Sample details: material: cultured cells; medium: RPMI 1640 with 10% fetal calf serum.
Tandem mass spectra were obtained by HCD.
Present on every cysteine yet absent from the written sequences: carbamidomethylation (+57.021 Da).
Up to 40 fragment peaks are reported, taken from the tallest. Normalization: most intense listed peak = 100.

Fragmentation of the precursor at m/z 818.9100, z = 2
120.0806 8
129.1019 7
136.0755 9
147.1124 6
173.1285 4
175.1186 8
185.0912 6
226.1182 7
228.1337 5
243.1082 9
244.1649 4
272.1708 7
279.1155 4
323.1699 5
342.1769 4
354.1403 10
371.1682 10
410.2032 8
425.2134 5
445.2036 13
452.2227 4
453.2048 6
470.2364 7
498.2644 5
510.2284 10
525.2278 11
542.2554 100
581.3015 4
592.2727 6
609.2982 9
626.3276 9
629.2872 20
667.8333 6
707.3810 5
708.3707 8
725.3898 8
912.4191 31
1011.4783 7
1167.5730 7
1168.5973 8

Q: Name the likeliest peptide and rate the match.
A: QNQVGVVPWSPPQSN, very high

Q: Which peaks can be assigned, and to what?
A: internal-SP at 185.0912, internal-PQ at 226.1182, internal-QV at 228.1337, b(2) at 243.1082, internal-PPQ at 323.1699, internal-NQV at 342.1769, b(3)-NH3 at 354.1403, b(3) at 371.1682, internal-SPPQ at 410.2032, y(4) at 445.2036, b(4)-H2O at 452.2227, b(4)-NH3 at 453.2048, b(4) at 470.2364, b(5)-NH3 at 510.2284, y(5)-NH3 at 525.2278, y(5) at 542.2554, b(6)-NH3 at 609.2982, b(6) at 626.3276, y(6) at 629.2872, b(7)-H2O at 707.3810, b(7)-NH3 at 708.3707, b(7) at 725.3898, y(8) at 912.4191, y(9) at 1011.4783, y(11) at 1167.5730